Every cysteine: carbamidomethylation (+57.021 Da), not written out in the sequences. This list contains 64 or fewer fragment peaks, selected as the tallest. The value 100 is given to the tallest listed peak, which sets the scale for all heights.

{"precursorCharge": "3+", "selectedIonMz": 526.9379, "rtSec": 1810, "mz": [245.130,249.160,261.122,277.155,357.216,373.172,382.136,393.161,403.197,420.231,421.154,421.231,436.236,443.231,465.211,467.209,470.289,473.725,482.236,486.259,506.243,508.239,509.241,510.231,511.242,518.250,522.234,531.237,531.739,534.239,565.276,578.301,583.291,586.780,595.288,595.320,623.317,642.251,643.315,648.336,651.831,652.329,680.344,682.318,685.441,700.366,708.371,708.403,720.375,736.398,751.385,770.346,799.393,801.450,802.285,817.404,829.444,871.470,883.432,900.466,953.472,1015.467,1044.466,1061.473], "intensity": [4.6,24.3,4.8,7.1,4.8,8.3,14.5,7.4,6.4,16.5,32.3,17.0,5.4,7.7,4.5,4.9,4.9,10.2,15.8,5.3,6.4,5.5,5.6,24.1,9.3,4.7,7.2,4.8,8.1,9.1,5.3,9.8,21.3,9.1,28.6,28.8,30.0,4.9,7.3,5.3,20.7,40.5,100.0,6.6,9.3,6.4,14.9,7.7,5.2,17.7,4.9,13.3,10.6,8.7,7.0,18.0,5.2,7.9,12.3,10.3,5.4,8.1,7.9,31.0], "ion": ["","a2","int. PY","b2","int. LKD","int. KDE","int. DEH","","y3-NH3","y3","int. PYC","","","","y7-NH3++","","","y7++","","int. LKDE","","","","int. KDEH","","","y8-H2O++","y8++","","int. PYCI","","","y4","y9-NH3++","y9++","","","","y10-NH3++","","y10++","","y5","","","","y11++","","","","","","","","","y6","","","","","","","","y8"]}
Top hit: YILKDEHPYCIK
Chance of being right: 99%
Error: +0.4 ppm; Backbone bonds with an ion: 9 of 11; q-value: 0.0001; Order not fixed by the main ion series: C10-K12

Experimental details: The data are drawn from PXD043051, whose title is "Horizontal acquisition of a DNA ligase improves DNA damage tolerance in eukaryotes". Sample species: Adineta vaga. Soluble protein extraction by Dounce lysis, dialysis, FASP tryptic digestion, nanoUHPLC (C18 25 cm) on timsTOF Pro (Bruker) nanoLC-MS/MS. Recorded for this sample: material: whole animal soluble protein extract. Protein digestion was performed with trypsin. Acquisition instrument: timsTOF Pro.